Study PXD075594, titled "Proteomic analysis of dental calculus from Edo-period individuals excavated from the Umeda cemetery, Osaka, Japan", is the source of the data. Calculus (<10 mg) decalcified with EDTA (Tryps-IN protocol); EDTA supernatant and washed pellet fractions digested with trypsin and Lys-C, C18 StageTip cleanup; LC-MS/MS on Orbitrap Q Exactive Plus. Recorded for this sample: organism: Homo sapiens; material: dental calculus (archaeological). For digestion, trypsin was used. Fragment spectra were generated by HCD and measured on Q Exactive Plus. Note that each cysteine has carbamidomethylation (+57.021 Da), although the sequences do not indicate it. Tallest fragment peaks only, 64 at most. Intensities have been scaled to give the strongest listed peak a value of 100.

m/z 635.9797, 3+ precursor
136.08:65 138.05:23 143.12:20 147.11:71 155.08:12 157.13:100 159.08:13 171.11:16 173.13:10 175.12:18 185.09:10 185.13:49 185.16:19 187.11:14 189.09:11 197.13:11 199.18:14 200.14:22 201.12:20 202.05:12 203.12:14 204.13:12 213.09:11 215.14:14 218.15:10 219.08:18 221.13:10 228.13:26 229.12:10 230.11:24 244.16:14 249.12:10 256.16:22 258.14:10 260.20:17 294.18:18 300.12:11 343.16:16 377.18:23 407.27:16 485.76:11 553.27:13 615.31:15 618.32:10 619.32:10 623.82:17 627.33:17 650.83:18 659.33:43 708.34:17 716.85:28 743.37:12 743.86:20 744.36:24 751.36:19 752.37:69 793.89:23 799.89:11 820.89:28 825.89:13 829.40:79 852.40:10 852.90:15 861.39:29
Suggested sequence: AIAM[Oxidation]ADAFEAEEGRRPR (confidence 0.99)
Mods: oxidation on M4
Chemical formula: C79H128N26O27S
Precursor error: +0.5 ppm
Intensity explained: 40%
Observed mass: 1904.917 Da
Stretches of unproven order: A1-I2, F8-E9, A10-P16
Fragment matches:
136.08 65 ?
138.05 23 ?
143.12 20 ?
147.11 71 ?
155.08 12 ?
157.13 100 a2
159.08 13 ?
171.11 16 ?
173.13 10 ?
175.12 18 y1
185.09 10 ?
185.13 49 b2
185.16 19 ?
187.11 14 ?
189.09 11 ?
197.13 11 ?
199.18 14 ?
200.14 22 ?
201.12 20 ?
202.05 12 ?
203.12 14 ?
204.13 12 ?
213.09 11 ?
215.14 14 ?
218.15 10 ?
219.08 18 ?
221.13 10 ?
228.13 26 ?
229.12 10 ?
230.11 24 ?
244.16 14 ?
249.12 10 ?
256.16 22 b3
258.14 10 ?
260.20 17 ?
294.18 18 ?
300.12 11 ?
343.16 16 ?
377.18 23 ?
407.27 16 ?
485.76 11 y8++
553.27 13 ?
615.31 15 ?
618.32 10 ?
619.32 10 ?
623.82 17 y10++
627.33 17 ?
650.83 18 ?
659.33 43 y11++
708.34 17 y12-NH3++
716.85 28 y12++
743.37 12 b8-CH4SO
743.86 20 ?
744.36 24 ?
751.36 19 ?
752.37 69 y13++
793.89 23 y14-CH4SO++
799.89 11 ?
820.89 28 ?
825.89 13 y14++
829.40 79 y15-CH4SO++
852.40 10 y15-H2O++
852.90 15 y15-NH3++
861.39 29 y15++